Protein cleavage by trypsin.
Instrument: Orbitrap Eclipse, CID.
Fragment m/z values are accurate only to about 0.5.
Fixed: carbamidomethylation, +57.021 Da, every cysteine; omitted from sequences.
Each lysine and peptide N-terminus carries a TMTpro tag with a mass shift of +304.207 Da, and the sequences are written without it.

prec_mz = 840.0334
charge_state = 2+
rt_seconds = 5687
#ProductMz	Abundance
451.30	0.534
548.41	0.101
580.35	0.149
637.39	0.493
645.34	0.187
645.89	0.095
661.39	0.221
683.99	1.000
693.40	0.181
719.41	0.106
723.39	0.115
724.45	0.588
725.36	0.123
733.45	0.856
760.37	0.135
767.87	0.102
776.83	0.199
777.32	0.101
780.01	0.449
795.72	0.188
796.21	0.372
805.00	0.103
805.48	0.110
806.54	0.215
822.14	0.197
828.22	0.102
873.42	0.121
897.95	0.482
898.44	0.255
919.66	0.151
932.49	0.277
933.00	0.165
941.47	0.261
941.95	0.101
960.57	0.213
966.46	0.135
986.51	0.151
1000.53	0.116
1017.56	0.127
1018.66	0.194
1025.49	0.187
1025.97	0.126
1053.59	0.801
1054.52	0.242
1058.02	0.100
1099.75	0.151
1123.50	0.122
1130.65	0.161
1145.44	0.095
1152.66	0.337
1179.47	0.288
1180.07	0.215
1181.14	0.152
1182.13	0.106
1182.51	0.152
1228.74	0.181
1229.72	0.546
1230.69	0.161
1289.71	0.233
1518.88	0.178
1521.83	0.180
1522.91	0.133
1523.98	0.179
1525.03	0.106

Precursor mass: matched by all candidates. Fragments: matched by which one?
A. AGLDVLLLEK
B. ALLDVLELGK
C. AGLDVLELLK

Answer: A

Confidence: high, 99%
Peak assignments: 451.30 -> y1, 580.35 -> y2, 661.39 -> b4, 693.40 -> y3, 760.37 -> b5, 806.54 -> y4, 873.42 -> b6, 919.66 -> y5, 986.51 -> b7, 1018.66 -> y6, 1099.75 -> b8, 1228.74 -> b9